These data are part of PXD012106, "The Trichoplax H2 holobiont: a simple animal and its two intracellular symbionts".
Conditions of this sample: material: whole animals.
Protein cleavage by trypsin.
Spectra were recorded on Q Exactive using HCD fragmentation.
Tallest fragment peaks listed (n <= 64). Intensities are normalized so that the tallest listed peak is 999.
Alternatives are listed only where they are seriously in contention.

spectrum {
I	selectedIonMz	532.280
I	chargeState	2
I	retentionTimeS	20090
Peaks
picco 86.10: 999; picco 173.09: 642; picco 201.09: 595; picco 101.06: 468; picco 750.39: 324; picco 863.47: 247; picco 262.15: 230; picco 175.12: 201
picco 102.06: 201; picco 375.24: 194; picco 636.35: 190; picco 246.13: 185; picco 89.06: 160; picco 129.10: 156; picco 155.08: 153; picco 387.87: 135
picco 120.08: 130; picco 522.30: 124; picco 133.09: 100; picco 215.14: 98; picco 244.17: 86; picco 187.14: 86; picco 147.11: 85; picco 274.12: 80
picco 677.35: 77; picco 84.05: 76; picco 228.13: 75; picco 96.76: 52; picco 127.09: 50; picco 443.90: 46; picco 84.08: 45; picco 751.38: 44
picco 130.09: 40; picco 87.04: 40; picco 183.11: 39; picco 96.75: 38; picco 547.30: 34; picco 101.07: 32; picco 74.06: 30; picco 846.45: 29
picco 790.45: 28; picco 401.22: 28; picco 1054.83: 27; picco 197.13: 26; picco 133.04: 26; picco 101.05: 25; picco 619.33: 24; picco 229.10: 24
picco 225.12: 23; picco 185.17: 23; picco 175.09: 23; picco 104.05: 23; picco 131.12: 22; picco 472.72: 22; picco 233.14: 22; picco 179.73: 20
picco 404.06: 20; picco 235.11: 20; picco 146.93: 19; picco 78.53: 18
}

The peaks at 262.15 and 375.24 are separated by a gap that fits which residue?
The step is 113.09; leucine or isoleucine (L/I) has residue mass 113.08 and matches it.

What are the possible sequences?
AELNNFLSR
Certainty: 0.99

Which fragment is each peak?
86.10 = immonium L/I, 173.09 = a2, 201.09 = b2, 750.39 = y6, 863.47 = y7, 262.15 = y2, 175.12 = y1, 102.06 = immonium E, 375.24 = y3, 636.35 = y5, 120.08 = immonium F, 522.30 = y4, 84.05 = immonium E-H2O, 228.13 = internal LN, 846.45 = y7-NH3

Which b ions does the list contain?
b2.

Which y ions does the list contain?
y1, y2, y3, y4, y5, y6 and y7.

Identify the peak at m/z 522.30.
m/z 522.30 corresponds to y4, i.e. the last 4 residues (FLSR), charge 1+.

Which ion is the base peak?
For m/z 86.10, the assignment is immonium L/I: the immonium ion of leucine or isoleucine.